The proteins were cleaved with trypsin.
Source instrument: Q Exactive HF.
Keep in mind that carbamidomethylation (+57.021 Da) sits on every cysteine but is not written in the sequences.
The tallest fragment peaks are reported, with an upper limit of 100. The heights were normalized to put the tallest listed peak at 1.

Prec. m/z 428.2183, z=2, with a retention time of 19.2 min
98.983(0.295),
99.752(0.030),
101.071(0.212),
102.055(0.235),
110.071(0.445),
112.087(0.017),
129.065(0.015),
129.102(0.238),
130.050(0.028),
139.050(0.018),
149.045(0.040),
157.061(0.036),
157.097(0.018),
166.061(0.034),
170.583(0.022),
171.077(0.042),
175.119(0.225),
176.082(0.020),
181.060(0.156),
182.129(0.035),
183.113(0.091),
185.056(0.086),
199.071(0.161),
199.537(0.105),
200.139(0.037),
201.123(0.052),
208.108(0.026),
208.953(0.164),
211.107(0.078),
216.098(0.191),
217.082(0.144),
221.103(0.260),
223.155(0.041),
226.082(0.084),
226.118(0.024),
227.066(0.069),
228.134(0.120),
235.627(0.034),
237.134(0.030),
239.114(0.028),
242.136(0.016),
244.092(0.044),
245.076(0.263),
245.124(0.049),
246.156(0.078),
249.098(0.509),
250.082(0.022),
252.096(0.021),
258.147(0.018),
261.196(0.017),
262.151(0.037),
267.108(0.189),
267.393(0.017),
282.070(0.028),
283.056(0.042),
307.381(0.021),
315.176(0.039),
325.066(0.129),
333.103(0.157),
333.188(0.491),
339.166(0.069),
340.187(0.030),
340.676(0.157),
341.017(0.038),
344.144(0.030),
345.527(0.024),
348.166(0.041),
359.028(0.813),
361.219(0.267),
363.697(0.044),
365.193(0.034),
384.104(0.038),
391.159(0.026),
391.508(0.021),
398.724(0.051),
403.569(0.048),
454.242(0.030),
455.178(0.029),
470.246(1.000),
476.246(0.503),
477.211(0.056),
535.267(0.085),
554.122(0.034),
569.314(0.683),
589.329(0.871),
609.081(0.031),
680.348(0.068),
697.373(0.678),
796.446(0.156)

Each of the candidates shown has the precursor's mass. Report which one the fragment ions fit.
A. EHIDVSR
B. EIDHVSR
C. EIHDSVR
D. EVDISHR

Option A. Matched fragment ions of the b and y series: 7 for A, 4 for B, 4 for C and 3 for D.

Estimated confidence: 99%
Peak identities: [(102.055, "a1"), (110.071, "Imm-H"), (112.087, "Imm-R-NH3"), (175.119, "y1"), (239.114, "a2"), (245.124, "y2-NH3"), (249.098, "b2-H2O"), (262.151, "y2"), (267.108, "b2"), (361.219, "y3"), (363.697, "y6²⁺"), (476.246, "y4"), (477.211, "b4-H2O"), (589.329, "y5")]
Probably mixed in: NEDEVQVHSAR, charge 3, m/z 428.54; its peaks: b2 244.092, y2 246.156, y3 333.188, y4 470.246, y5 569.314, y6 697.373, y7 796.446